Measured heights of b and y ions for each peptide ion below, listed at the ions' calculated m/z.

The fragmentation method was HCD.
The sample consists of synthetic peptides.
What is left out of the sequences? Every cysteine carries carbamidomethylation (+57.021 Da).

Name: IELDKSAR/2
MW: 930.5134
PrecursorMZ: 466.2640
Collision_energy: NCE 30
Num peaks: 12
175.119 390 y1
231.145 70 y4++
243.134 699 b2
246.156 220 y2
288.659 120 y5++
333.188 999 y3
345.201 400 y6++
409.722 579 y7++
461.283 340 y4
576.310 400 y5
689.394 989 y6
818.437 609 y7

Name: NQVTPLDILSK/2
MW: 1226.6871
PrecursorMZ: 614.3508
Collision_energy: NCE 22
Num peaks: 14
234.145 44 y2
243.109 999 b2
342.177 505 b3
347.229 44 y3
393.242 22 y7++
443.225 274 b4
443.766 22 y8++
460.313 22 y4
557.329 55 y10++
575.340 22 y5
785.477 571 y7
881.473 11 b8
886.524 724 y8
985.593 680 y9

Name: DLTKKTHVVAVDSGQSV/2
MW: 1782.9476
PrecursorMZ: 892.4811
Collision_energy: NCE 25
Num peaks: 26
205.118 60 y2
333.177 50 y3
477.230 240 y5
547.322 50 b10++
586.356 80 b5
592.257 240 y6
596.856 130 b11++
654.370 240 b12++
687.404 50 b6
691.326 120 y7
697.886 160 b13++
726.396 120 b14++
762.363 230 y8
778.426 150 y15++
790.426 999 b15++
824.462 70 b7
833.942 759 b16++
834.968 280 y16++
861.431 160 y9
923.531 290 b8
960.500 50 y10
1022.599 460 b9
1093.636 210 b10
1097.559 90 y11
1192.705 430 b11
1307.732 180 b12

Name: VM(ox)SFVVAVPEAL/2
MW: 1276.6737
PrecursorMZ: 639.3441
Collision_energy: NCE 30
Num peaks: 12
132.102 200 y1
203.139 180 y2
247.111 60 b2
332.182 40 y3
334.143 30 b3
429.234 999 y4
481.212 110 b4
528.303 40 y5
580.280 120 b5
679.348 120 b6
750.385 300 b7
849.454 160 b8

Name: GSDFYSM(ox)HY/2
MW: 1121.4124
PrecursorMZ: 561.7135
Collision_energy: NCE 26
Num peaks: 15
145.061 140 b2
182.081 40 y1
260.088 320 b3
319.140 190 y2
358.639 40 y5++
407.156 130 b4
432.173 100 y6++
466.175 100 y3
489.687 60 y7++
533.203 40 y8++
553.208 909 y4
570.219 60 b5
716.271 999 y5
863.339 350 y6
978.366 230 y7

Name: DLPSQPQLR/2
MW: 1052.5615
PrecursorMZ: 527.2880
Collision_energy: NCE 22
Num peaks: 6
229.118 50 b2
413.233 999 y7++
513.314 80 y4
641.373 20 y5
728.405 30 y6
825.458 140 y7

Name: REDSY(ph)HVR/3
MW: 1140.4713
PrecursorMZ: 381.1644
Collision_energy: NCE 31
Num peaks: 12
175.119 759 y1
206.127 719 y3++
274.187 999 y2
286.151 80 b2
327.642 120 y4++
371.158 230 y5++
401.178 819 b3
411.246 759 y3
488.210 549 b4
493.192 80 y7++
654.276 70 y4
731.240 110 b5

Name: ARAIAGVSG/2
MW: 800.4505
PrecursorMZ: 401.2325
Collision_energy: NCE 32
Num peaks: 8
163.071 769 y2
228.146 30 b2
299.183 20 b3
363.716 20 b8++
412.267 50 b4
483.304 90 b5
540.325 999 b6
639.394 490 b7

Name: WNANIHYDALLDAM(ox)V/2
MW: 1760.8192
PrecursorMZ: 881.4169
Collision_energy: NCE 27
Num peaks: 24
265.122 999 y2
301.130 140 b2
336.159 330 y3
372.167 70 b3
451.186 160 y4
486.210 40 b4
564.270 190 y5
599.294 90 b5
599.786 100 b10++
656.328 70 b11++
677.354 50 y6
713.841 749 b12++
736.353 150 b6
749.360 290 b13++
822.877 130 b14++
899.416 140 b7
1014.443 130 b8
1085.480 250 b9
1163.540 70 y10
1198.564 599 b10
1311.648 539 b11
1426.675 320 b12
1461.704 30 y13
1497.712 370 b13

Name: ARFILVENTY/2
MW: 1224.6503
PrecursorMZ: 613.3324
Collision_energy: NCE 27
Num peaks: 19
182.081 380 y1
228.146 30 b2
283.129 390 y2
350.729 20 b6++
375.214 30 b3
397.172 50 y3
415.250 50 b7++
472.272 30 b8++
488.298 180 b4
522.795 290 b9++
526.214 50 y4
601.382 440 b5
625.283 20 y5
700.450 999 b6
738.367 20 y6
829.493 759 b7
943.536 649 b8
998.519 20 y8
1044.584 260 b9

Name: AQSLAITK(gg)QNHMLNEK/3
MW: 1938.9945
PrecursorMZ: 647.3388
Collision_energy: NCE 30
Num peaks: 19
147.113 320 y1
200.103 509 b2
276.155 120 y2
287.135 180 b3
390.198 160 y3
503.282 140 y4
528.296 60 b9++
628.314 220 y9++
634.323 180 y5
678.838 679 y10++
735.380 539 y11++
770.899 909 y12++
771.382 629 y6
827.441 390 y13++
870.957 999 y14++
885.425 110 y7
1013.483 140 y8
1255.621 90 y9
1356.669 160 y10